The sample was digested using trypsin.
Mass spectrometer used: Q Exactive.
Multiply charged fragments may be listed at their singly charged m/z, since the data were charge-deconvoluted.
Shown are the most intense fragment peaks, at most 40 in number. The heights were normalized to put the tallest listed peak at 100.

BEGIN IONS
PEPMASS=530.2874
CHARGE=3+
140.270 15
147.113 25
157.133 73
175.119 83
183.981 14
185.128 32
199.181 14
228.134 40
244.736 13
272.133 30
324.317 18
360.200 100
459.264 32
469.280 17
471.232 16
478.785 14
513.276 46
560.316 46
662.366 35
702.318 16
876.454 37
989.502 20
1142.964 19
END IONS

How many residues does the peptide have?
It has 14 residues.

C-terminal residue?
Residue: arginine (R).

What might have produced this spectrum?
- VQQLIMSQTTVGQR, 99%

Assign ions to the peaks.
175.12 (y1), 360.20 (y3), 459.26 (y4), 560.32 (y5), 876.45 (y8), 228.13 (b2), 469.28 (b4)

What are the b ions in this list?
b2 and b4.

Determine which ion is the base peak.
The peak at m/z 360.200 comes from y3, that is, the last 3 residues (GQR), charge 1+.

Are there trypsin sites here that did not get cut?
No missed sites.

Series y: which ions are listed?
y1, y3, y4, y5 and y8.